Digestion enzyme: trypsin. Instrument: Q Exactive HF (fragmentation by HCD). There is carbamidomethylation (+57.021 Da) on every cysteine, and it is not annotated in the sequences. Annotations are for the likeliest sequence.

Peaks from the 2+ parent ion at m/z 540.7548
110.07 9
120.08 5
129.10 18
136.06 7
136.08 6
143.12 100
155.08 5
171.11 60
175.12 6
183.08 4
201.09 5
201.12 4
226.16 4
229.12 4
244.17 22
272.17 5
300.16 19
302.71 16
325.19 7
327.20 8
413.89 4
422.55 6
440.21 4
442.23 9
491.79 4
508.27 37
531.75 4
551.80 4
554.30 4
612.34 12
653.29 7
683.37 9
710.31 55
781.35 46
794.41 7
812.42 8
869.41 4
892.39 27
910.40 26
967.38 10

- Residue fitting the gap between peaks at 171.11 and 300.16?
  It works out to 129.05, which fits glutamate (E) (residue mass 129.04).

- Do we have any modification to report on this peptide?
  Affirmative: phosphorylation on T8.

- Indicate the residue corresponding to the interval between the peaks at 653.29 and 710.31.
  Gap: 57.02 | Match: glycine (G) | Residue mass: 57.02

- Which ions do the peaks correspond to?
  129.10 [y_1-18], 143.12 [a_2], 171.11 [b_2], 183.08 [EA-18 internal], 201.09 [EA internal], 201.12 [LD-28 internal], 226.16 [y_2-18], 229.12 [LD internal], 244.17 [y_2], 300.16 [b_3], 327.20 [y_3-98], 442.23 [y_4-98], 531.75 [precursor-18^2+], 612.34 [y_6-98], 653.29 [y_5], 683.37 [y_7-98], 710.31 [y_6], 781.35 [y_7], 812.42 [y_8-98], 892.39 [y_8-18], 910.40 [y_8]

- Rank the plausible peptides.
  - GLEAGLDT(ph)PK, probability 99%

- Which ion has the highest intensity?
  Peak at m/z 143.12, assigned a_2: the first 2 residues (GL), charge 1+, minus CO.

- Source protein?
  Protein phosphatase 1 regulatory subunit 29 (ELFN2, Q5R3F8), residues 486 to 495.

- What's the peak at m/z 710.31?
  For m/z 710.31, the assignment is y_6: the last 6 residues (GLDTPK), charge 1+.